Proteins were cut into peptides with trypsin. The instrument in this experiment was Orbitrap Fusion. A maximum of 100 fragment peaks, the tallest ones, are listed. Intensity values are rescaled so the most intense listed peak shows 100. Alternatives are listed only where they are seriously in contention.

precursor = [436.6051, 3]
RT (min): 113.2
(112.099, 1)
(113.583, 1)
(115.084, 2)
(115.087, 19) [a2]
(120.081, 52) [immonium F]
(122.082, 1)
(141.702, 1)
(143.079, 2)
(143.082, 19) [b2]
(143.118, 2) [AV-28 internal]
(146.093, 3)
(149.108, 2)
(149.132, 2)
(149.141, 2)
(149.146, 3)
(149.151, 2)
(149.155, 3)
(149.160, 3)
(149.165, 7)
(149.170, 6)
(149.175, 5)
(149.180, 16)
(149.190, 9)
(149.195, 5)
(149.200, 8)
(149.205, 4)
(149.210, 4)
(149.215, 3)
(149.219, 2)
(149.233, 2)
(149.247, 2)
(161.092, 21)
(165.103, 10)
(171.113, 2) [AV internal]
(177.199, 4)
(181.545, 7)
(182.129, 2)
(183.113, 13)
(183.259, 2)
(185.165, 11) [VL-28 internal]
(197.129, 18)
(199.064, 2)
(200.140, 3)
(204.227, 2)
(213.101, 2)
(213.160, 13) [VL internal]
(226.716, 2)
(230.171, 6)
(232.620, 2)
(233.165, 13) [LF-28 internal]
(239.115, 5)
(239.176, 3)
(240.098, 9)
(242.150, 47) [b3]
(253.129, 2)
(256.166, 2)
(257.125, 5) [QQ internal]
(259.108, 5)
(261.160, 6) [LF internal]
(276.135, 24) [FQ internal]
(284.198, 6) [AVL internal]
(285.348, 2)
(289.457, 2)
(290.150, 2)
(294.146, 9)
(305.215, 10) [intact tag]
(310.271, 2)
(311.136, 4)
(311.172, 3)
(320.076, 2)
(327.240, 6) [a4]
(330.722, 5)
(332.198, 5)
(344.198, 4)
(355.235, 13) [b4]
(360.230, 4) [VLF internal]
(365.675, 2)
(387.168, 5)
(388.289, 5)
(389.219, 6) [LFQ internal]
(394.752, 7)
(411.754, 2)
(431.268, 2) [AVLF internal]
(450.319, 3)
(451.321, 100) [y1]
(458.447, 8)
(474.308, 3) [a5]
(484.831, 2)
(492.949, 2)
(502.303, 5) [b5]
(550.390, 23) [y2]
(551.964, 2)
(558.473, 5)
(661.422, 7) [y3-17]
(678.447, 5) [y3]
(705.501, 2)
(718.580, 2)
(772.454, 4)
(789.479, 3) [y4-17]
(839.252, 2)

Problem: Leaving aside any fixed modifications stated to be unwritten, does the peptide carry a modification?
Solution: Yes, the peptide carries a TMTpro tag on K9.

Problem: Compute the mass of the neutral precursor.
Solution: Result 1306.793 Da; calc: (m/z − 1.00728) × 3.

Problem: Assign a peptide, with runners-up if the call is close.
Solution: AAVLFQQVK(tmtpro)
Confidence: almost certain